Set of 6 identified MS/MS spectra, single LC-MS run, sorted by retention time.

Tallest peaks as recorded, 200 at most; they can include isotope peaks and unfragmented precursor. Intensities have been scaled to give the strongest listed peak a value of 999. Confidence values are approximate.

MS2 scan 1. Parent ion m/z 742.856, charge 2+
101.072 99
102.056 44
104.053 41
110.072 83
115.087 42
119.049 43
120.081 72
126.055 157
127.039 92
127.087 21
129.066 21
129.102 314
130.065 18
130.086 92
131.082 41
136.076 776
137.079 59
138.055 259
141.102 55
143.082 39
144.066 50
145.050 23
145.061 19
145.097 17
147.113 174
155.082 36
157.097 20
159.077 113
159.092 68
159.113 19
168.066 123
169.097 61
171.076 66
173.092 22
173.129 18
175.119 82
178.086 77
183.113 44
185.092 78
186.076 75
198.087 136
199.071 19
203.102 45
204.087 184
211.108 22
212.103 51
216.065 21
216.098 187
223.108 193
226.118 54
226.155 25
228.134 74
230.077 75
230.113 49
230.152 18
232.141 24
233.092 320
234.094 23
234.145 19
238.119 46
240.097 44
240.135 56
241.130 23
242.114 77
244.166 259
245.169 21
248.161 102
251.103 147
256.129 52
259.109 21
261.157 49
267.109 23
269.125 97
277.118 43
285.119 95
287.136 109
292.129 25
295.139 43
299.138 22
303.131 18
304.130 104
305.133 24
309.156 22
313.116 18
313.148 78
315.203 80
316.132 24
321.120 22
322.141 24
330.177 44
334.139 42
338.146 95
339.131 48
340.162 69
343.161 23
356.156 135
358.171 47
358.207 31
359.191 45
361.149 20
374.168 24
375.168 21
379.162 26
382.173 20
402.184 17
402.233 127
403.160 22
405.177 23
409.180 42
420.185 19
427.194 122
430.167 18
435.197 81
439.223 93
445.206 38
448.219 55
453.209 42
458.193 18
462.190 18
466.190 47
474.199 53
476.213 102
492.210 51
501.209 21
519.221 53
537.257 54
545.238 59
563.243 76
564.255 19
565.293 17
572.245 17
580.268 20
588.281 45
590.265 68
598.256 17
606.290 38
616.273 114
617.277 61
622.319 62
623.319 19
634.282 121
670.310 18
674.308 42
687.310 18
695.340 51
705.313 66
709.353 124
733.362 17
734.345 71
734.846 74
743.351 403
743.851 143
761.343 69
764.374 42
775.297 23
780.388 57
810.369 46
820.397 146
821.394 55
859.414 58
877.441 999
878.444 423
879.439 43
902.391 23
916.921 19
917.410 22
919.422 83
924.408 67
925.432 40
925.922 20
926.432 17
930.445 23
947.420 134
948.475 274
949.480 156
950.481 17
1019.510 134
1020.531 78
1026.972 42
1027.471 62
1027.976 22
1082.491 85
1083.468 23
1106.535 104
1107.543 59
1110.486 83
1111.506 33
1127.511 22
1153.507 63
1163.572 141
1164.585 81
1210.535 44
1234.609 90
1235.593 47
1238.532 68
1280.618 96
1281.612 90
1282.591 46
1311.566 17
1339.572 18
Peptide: YSAGSAAPASGYSAPK
Posterior probability: 99%
Not ruled out: none found
Monoisotopic mass: 1483.6943 Da
Share of listed intensity explained: 51%
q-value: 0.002
Peak identities: 101.072 (AG-CO internal); 115.087 (AA-CO internal); 129.066 (AG internal); 129.102 (y1-H2O); 130.086 (y1-NH3); 131.082 (SA-CO internal); 136.076 (imm(Y)); 137.079 (imm(Y) iso1); 141.102 (AP-CO internal); 143.082 (AA internal); 145.061 (GS internal); 147.113 (y1); 159.077 (SA internal); 169.097 (AP internal); 198.087 (SAG-H2O internal); 212.103 (SAA-H2O internal); 216.098 (SAG internal); 223.108 (a2); 226.155 (y2-H2O); 230.113 (SAA internal); 233.092 (b2-H2O); 234.094 (b2-H2O iso1); 238.119 (PAS-H2O internal); 240.135 (AAP internal); 244.166 (y2); 245.169 (y2 iso1); 251.103 (b2); 256.129 (PAS internal); 287.136 (AGSA internal); 303.131 (SAGS internal); 304.130 (b3-H2O); 305.133 (b3-H2O iso1); 313.148 (PASG internal); 315.203 (y3); 322.141 (b3); 361.149 (b4-H2O); 379.162 (b4); 402.233 (y4); 439.223 (y9 2+); 466.190 (b5); 476.213 (PASGY internal); 519.221 (b6-H2O); 563.243 (PASGYS internal); 565.293 (y5); 590.265 (b7-H2O); 622.319 (y6); 623.319 (y6 iso1); 687.310 (b8-H2O); 705.313 (b8); 709.353 (y7); 734.345 (precursor-NH3 2+); 734.846 (precursor-NH3 2+ iso1); 780.388 (y8); 877.441 (y9); 878.444 (y9 iso1); 902.391 (b11-H2O); 948.475 (y10); 949.480 (y10 iso1); 950.481 (y10 iso2); 1019.510 (y11); 1083.468 (b12); 1106.535 (y12); 1107.543 (y12 iso1); 1163.572 (y13); 1164.585 (y13 iso1); 1234.609 (y14)

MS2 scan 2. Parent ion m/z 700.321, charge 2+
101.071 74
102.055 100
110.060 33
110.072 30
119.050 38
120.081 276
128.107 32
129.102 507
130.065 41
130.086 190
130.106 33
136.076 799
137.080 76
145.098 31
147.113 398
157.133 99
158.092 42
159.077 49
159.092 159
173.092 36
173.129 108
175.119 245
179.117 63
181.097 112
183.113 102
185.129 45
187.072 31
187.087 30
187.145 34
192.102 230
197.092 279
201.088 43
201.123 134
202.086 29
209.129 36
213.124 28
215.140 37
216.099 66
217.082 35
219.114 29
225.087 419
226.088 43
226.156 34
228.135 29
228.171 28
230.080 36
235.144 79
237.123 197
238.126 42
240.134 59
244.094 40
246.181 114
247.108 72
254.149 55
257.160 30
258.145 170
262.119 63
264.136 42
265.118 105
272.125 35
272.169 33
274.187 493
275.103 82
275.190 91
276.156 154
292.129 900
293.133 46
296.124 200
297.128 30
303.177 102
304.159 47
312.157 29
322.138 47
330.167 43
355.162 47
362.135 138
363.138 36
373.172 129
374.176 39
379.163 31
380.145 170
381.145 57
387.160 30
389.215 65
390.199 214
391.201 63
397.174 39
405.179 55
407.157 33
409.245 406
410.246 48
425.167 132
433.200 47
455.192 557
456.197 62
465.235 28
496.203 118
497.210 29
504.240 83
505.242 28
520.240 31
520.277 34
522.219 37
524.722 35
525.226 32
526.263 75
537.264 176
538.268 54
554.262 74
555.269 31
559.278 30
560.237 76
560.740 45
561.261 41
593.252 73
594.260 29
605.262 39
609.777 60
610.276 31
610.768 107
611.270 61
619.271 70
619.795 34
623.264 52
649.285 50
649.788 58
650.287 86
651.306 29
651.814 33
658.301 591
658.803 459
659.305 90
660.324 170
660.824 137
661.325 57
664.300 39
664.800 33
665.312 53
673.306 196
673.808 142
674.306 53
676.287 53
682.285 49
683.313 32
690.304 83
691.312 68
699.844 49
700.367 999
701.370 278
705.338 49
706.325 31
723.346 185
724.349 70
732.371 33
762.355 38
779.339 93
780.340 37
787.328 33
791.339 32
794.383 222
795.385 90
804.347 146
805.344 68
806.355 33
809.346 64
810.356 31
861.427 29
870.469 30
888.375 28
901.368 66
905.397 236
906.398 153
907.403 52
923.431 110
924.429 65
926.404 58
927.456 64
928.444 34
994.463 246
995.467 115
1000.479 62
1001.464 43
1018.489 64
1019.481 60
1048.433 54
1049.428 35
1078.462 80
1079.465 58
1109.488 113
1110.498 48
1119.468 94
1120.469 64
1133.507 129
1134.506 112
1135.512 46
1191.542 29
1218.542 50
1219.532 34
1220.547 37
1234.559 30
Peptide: YTDLTNADDDVR isolated at M+2
Posterior probability: 99%
Not ruled out: none found
Monoisotopic mass: 1396.6107 Da
Share of listed intensity explained: 21%
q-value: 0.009
Peak identities: 136.076 (imm(Y)); 137.080 (imm(Y) iso1); 158.092 (y1-NH3); 175.119 (y1); 237.123 (a2); 238.126 (a2 iso1); 247.108 (b2-H2O); 257.160 (y2-NH3); 265.118 (b2); 274.187 (y2); 275.190 (y2 iso1); 312.157 (TDL-H2O internal); 330.167 (TDL internal); 362.135 (b3-H2O); 363.138 (b3-H2O iso1); 380.145 (b3); 381.145 (b3 iso1); 389.215 (y3); 504.240 (y4); 505.242 (y4 iso1); 619.271 (y5); 690.304 (y6); 691.312 (y6 iso1); 787.328 (y7-NH3); 804.347 (y7); 805.344 (y7 iso1); 806.355 (y7 iso2); 888.375 (y8-NH3); 905.397 (y8); 906.398 (y8 iso1); 907.403 (y8 iso2); 1018.489 (y9); 1133.507 (y10); 1134.506 (y10 iso1); 1135.512 (y10 iso2); 1234.559 (y11)

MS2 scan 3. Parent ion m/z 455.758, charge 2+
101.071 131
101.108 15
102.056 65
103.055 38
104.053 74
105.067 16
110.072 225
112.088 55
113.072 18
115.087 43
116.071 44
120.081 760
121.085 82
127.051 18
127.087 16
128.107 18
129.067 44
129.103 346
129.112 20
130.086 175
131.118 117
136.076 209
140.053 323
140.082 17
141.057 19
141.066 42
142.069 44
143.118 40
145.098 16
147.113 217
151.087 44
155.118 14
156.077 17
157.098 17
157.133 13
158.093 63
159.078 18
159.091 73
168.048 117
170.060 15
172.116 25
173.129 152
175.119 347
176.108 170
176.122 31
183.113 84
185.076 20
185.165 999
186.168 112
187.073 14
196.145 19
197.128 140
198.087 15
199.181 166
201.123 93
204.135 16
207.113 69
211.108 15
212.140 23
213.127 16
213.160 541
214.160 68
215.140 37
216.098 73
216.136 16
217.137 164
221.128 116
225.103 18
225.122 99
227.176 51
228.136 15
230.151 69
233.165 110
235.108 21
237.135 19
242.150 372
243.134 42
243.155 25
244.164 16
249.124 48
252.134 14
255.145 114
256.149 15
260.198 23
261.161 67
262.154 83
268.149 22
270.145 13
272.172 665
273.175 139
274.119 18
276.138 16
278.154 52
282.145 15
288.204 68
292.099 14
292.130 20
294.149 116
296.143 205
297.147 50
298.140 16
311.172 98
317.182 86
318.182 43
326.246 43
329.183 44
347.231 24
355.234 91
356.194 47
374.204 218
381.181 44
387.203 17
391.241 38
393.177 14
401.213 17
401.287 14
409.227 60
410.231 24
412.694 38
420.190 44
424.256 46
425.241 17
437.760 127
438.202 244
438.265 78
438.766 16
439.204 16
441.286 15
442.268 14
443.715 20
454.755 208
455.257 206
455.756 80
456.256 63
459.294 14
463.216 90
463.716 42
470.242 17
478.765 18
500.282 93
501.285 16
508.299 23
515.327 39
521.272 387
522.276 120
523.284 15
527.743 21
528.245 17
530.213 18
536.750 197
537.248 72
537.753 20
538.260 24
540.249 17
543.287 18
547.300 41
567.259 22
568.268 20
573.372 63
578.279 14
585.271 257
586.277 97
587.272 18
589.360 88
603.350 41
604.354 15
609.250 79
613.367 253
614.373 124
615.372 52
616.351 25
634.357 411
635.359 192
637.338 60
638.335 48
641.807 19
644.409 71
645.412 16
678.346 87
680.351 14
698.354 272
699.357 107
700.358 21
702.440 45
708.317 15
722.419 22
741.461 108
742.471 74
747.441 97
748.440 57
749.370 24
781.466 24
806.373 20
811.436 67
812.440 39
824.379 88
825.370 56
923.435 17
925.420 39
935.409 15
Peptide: VLLFGSM[Oxidation]K
Posterior probability: 99%
Not ruled out: none found
Monoisotopic mass: 909.4994 Da
Share of listed intensity explained: 40%
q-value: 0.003
Peak identities: 101.108 (imm(K)); 104.053 (imm(M)); 120.081 (imm(F)); 121.085 (imm(F) iso1); 129.103 (y1-H2O); 130.086 (y1-NH3); 147.113 (y1); 185.165 (a2); 186.168 (a2 iso1); 213.160 (b2); 230.151 (y2-CH4SO); 274.119 (FGS-H2O internal); 276.138 (y2-H2O); 292.099 (GSM[Oxidation] internal); 292.130 (FGS internal); 294.149 (y2); 317.182 (y3-CH4SO); 318.182 (LFG internal); 326.246 (b3); 374.204 (y4-CH4SO); 381.181 (y3); 420.190 (y4-H2O); 438.202 (y4); 439.204 (y4 iso1); 455.756 (precursor 2+); 456.256 (precursor 2+ iso1); 521.272 (y5-CH4SO); 522.276 (y5-CH4SO iso1); 523.284 (y5-CH4SO iso2); 567.259 (y5-H2O); 585.271 (y5); 586.277 (y5 iso1); 634.357 (y6-CH4SO); 635.359 (y6-CH4SO iso1); 680.351 (y6-H2O); 698.354 (y6); 699.357 (y6 iso1); 700.358 (y6 iso2); 747.441 (y7-CH4SO); 748.440 (y7-CH4SO iso1); 811.436 (y7); 812.440 (y7 iso1)

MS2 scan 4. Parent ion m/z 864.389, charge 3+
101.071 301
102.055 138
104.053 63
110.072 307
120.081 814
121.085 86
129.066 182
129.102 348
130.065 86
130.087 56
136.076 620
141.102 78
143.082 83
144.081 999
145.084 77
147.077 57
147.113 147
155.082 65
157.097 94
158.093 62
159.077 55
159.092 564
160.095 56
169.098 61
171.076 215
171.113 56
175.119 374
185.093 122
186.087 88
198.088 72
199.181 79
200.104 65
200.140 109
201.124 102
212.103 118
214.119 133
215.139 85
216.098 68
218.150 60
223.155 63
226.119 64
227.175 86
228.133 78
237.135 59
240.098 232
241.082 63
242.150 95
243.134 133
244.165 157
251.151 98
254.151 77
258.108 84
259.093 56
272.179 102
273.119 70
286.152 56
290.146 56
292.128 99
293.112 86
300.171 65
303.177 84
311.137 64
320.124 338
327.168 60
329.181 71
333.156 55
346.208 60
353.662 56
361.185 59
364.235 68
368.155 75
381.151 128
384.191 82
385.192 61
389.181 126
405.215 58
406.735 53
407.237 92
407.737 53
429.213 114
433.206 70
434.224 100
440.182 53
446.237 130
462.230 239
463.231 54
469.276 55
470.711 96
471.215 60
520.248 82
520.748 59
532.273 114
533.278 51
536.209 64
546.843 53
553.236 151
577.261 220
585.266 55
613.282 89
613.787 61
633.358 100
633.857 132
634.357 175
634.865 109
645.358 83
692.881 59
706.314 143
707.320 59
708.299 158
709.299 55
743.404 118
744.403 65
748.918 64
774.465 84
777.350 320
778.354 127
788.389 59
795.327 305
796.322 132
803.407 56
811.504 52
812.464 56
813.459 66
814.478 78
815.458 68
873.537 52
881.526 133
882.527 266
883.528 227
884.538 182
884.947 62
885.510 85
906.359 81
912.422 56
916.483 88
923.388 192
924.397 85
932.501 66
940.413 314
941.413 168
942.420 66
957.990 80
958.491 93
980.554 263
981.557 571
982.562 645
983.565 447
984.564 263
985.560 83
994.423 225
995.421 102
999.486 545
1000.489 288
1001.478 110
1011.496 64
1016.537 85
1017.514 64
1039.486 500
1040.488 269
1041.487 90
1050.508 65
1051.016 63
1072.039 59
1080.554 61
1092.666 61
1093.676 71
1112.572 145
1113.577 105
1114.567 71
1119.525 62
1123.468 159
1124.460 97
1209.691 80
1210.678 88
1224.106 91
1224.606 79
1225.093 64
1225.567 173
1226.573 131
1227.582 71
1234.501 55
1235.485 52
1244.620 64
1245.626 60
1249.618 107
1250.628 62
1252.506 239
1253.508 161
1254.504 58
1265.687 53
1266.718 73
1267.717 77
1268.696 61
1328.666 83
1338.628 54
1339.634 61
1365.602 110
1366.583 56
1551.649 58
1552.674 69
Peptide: HAGDPVEAYVWLEEAQSMDTADR isolated at M+1
Posterior probability: 99%
Not ruled out: none found
Monoisotopic mass: 2589.1442 Da
Share of listed intensity explained: 33%
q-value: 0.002
Peak identities: 101.071 (imm(Q)); 102.055 (imm(E)); 104.053 (imm(M)); 110.072 (imm(H)); 136.076 (imm(Y)); 158.093 (y1-NH3); 159.092 (imm(W)); 160.095 (imm(W) iso1); 175.119 (y1); 273.119 (y2-NH3); 290.146 (y2); 353.662 (b7 2+); 361.185 (y3); 381.151 (b4); 389.181 (b8 2+); 429.213 (WLE internal); 462.230 (y4); 463.231 (y4 iso1); 470.711 (b9 2+); 471.215 (b9 2+ iso1); 520.248 (b10 2+); 520.748 (b10 2+ iso1); 553.236 (y10-H2O 2+); 613.282 (b11 2+); 613.787 (b11 2+ iso1); 706.314 (b7); 707.320 (b7 iso1); 708.299 (y6); 709.299 (y6 iso1); 777.350 (b8); 778.354 (b8 iso1); 795.327 (y7); 906.359 (y8-NH3); 912.422 (a9); 923.388 (y8); 924.397 (y8 iso1); 940.413 (b9); 941.413 (b9 iso1); 942.420 (b9 iso2); 994.423 (y9); 995.421 (y9 iso1); 1039.486 (b10); 1040.488 (b10 iso1); 1041.487 (b10 iso2); 1123.468 (y10); 1225.567 (b11); 1226.573 (b11 iso1); 1227.582 (b11 iso2); 1234.501 (y11-H2O); 1235.485 (y11-NH3); 1252.506 (y11); 1253.508 (y11 iso1); 1254.504 (y11 iso2); 1365.602 (y12)

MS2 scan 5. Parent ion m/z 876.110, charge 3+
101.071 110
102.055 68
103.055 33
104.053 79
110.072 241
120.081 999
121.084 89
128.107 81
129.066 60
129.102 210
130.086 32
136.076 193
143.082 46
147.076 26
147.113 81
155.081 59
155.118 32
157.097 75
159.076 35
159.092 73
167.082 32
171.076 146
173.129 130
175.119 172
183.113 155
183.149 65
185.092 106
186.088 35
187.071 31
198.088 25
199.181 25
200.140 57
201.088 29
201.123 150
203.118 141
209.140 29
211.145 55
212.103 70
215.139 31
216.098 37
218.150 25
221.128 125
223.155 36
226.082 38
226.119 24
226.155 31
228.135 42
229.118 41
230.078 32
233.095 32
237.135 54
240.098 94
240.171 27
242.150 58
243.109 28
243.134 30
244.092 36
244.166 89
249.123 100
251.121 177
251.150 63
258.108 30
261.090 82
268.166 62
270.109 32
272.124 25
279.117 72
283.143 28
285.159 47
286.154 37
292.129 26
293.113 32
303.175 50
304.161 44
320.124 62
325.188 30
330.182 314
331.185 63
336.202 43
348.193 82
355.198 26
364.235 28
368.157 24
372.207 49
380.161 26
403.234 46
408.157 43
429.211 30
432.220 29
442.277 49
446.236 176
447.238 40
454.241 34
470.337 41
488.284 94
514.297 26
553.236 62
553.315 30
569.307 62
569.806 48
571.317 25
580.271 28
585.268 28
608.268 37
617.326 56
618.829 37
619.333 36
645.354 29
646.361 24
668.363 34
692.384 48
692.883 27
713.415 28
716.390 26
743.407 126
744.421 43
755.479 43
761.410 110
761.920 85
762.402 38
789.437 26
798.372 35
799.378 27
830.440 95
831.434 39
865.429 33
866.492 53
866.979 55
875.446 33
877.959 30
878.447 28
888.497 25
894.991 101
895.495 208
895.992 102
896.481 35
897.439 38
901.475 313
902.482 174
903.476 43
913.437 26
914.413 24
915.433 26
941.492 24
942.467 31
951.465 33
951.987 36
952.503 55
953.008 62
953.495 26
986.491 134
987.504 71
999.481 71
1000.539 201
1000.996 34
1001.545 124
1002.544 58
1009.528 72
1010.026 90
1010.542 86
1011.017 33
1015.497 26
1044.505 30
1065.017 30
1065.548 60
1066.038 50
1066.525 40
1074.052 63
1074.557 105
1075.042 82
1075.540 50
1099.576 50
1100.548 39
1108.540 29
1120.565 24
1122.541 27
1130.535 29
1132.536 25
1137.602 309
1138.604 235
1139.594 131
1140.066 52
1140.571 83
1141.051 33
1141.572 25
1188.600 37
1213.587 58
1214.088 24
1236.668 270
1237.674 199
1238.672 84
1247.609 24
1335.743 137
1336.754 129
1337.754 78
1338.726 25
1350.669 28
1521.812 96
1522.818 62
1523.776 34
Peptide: VTFMENDGPIWVVHVANVEAIER isolated at M+1
Posterior probability: 85%
Not ruled out: VTFMEN[Deamidated]DGPIWVVHVANVEAIER - 10%
Monoisotopic mass: 2624.3057 Da
Share of listed intensity explained: 58%
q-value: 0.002
Peak identities under the best match: 102.055 (imm(E)); 104.053 (imm(M)); 110.072 (imm(H)); 120.081 (imm(F)); 121.084 (imm(F) iso1); 155.081 (GP internal); 159.092 (imm(W)); 173.129 (a2); 175.119 (y1); 183.113 (b2-H2O); 183.149 (PI-CO internal); 186.088 (AN internal); 201.088 (EA internal); 201.123 (b2); 209.140 (VH-CO internal); 211.145 (PI internal); 215.139 (IE-CO internal); 216.098 (EN-CO internal); 221.128 (TF-CO internal); 226.082 (EN-H2O internal); 229.118 (VE internal); 230.078 (ND internal); 233.095 (ME-CO internal); 237.135 (VH internal); 243.134 (IE internal); 244.092 (EN internal); 249.123 (TF internal); 251.121 (FM-CO internal); 261.090 (ME internal); 268.166 (GPI internal); 270.109 (DGP internal); 279.117 (FM internal); 286.154 (y2-H2O); 304.161 (y2); 330.182 (b3-H2O); 331.185 (b3-H2O iso1); 336.202 (VVH internal); 348.193 (b3); 380.161 (TFM internal); 408.157 (FME internal); 488.284 (y4); 569.307 (y10 2+); 569.806 (y10 2+ iso1); 608.268 (b5); 617.326 (y5); 618.829 (y11 2+); 619.333 (y11 2+ iso1); 668.363 (y12 2+); 716.390 (y6); 761.410 (y13 2+); 830.440 (y7); 866.492 (y15 2+); 894.991 (y16 2+); 895.495 (y16 2+ iso1); 895.992 (y16 2+ iso2); 901.475 (y8); 902.482 (y8 iso1); 952.503 (y17 2+); 953.008 (y17 2+ iso1); 1000.539 (y9); 1000.996 (y18-NH3 2+); 1001.545 (y9 iso1); 1002.544 (y9 iso2); 1009.528 (y18 2+); 1010.026 (y18 2+ iso1); 1065.548 (y19-NH3 2+); 1074.052 (y19 2+); 1074.557 (y19 2+ iso1); 1120.565 (y10-NH3); 1137.602 (y10); 1138.604 (y10 iso1); 1236.668 (y11); 1237.674 (y11 iso1); 1238.672 (y11 iso2); 1335.743 (y12); 1336.754 (y12 iso1); 1337.754 (y12 iso2); 1521.812 (y13); 1522.818 (y13 iso1)

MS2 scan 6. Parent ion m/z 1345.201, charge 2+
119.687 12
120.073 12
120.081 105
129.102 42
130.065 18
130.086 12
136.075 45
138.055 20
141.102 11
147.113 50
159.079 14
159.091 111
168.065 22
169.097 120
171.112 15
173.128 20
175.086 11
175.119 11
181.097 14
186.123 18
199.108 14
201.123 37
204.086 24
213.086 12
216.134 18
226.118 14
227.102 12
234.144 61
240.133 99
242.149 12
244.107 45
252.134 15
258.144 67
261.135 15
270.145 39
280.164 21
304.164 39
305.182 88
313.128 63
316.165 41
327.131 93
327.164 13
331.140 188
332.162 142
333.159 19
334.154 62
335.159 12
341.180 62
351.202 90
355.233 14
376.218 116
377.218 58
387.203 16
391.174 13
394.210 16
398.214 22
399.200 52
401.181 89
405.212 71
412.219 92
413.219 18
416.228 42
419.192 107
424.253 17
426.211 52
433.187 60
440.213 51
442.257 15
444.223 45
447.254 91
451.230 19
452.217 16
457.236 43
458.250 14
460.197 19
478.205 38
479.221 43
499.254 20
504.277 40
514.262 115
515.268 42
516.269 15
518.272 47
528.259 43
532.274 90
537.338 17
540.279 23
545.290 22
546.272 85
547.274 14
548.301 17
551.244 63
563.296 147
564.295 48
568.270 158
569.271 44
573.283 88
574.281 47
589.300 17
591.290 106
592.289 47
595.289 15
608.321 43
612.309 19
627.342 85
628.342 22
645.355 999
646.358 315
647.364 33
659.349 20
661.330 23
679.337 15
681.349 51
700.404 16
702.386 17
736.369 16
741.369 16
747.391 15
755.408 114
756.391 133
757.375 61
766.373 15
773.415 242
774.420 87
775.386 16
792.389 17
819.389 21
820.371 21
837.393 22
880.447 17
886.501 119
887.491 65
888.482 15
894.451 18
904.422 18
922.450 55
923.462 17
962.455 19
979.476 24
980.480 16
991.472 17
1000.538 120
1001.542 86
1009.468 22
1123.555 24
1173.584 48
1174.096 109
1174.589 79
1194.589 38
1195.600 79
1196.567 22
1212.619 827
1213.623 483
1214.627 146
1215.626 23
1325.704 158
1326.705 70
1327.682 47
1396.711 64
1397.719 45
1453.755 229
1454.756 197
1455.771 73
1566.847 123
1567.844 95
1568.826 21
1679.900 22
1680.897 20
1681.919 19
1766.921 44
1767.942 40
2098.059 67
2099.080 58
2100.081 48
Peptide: WGSLFPAYSILGAIPDNLQPTAAASK isolated at M+1
Posterior probability: 90%
Not ruled out: none found
Monoisotopic mass: 2687.3959 Da
Share of listed intensity explained: 74%
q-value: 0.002
Peak identities: 120.081 (imm(F)); 129.102 (y1-H2O); 130.086 (y1-NH3); 136.075 (imm(Y)); 141.102 (PA-CO internal); 147.113 (y1); 159.091 (imm(W)); 169.097 (PA internal); 171.112 (LG internal); 173.128 (SL-CO internal); 181.097 (PT-H2O internal); 199.108 (PT internal); 201.123 (SL internal); 213.086 (PD internal); 216.134 (y2-H2O); 226.118 (QP internal); 234.144 (y2); 240.133 (GSL-H2O internal); 242.149 (LQ internal); 244.107 (b2); 252.134 (PTA-H2O internal); 258.144 (GSL internal); 270.145 (PTA internal); 305.182 (y3); 313.128 (b3-H2O); 316.165 (FPA internal); 327.131 (PDN internal); 327.164 (QPT internal); 331.140 (b3); 332.162 (PAY internal); 341.180 (PTAA internal); 355.233 (ILGA internal); 376.218 (y4); 377.218 (y4 iso1); 405.212 (GSLF internal); 412.219 (PTAAA internal); 413.219 (PTAAA internal iso1); 416.228 (a4); 419.192 (PAYS internal); 426.211 (b4-H2O); 440.213 (IPDN internal); 444.223 (b4); 447.254 (y5); 499.254 (PTAAAS internal); 532.274 (PAYSI internal); 548.301 (y6); 563.296 (a5); 564.295 (a5 iso1); 568.270 (PDNLQ internal); 569.271 (PDNLQ internal iso1); 573.283 (b5-H2O); 591.290 (b5); 592.289 (b5 iso1); 627.342 (y7-H2O); 628.342 (y7-H2O iso1); 645.355 (y7); 646.358 (y7 iso1); 647.364 (y7 iso2); 741.369 (b7-H2O); 755.408 (y8-H2O); 756.391 (y8-NH3); 773.415 (y8); 774.420 (y8 iso1); 886.501 (y9); 894.451 (a8); 922.450 (b8); 923.462 (b8 iso1); 991.472 (b9-H2O); 1000.538 (y10); 1001.542 (y10 iso1); 1009.468 (b9); 1195.600 (y12-NH3); 1212.619 (y12); 1213.623 (y12 iso1); 1214.627 (y12 iso2); 1215.626 (y12 iso3); 1325.704 (y13); 1326.705 (y13 iso1); 1453.755 (y15); 1454.756 (y15 iso1); 1455.771 (y15 iso2); 1566.847 (y16); 1567.844 (y16 iso1)

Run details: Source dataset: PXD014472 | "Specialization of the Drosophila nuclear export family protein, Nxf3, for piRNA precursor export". Sampled organism(s): Drosophila melanogaster. The study asks how piRNA precursors from dual-strand clusters in Drosophila ovaries are exported from the nucleus, and identifies Bootlegger and Nxf3 as required factors. Nxf3 was immunoprecipitated from wild-type ovaries and its co-purifying proteins were identified by mass spectrometry. The sample: strain: w1118; material: ovary; genotype: wild type (control); time: 3-5 days old; treatment: Nxf3 immunoprecipitation; extract: anti-Nxf3 immunoprecipitate, on-bead trypsin digest. Proteolysis: trypsin. Mass spectrometer: Q Exactive HF. Fragmentation method: HCD.